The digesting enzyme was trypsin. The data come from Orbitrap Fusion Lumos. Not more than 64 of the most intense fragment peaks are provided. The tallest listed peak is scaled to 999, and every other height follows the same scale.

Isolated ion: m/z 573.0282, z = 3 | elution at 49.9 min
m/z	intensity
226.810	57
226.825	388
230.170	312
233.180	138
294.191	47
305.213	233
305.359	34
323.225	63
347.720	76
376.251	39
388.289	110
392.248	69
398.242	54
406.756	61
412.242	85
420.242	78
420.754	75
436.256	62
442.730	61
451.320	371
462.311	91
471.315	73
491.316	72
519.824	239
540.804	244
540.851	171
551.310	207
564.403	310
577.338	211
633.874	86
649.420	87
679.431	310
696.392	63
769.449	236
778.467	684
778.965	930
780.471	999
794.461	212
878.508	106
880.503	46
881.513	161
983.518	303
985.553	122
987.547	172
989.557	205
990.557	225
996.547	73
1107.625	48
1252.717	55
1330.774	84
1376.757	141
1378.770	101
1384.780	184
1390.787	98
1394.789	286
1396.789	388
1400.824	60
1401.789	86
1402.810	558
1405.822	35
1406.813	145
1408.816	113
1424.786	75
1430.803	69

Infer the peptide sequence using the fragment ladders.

The precursor at m/z 573.0282, charge 3+, has a neutral mass of 1716.063 Da.

y series from the C-terminal end, starting value H2O + H+ (19.018):
y1 451.320: +432.302 = K(+304.21)
y2 564.403: +113.083 = L/I
y3 679.431: +115.028 = D
y4 794.461: +115.030 = possibly D
From the last y ion up to MH+: 922.61 = residues not identified by this step

b ions: N-terminus first, starting mass one proton (1.007):
b1 392.248: +391.241 = S with the terminal +304.21
b2 491.316: +99.068 = V

Between the cleavages of b 491.316 and y 794.461, by the precursor mass: 432.30 = K(+304.21)

Result: (+304.21)-SVK(+304.21){115.030}DLK(+304.21), incomplete where a mass is shown. Any L could be I.

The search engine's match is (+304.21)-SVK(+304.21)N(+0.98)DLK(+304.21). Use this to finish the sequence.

N(+0.98) accounts for the 115.030 gap (calc. 115.027).
Peptide mass: 1716.060 Da (calculated).

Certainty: firm
Fragment annotation:
451.320	y1
564.403	y2
679.431	y3
794.461	y4
392.248	b1
491.316	b2
462.311	b3(2+)
519.824	b4(2+)
577.338	b5(2+)
633.874	b6(2+)
305.213	cleaved tag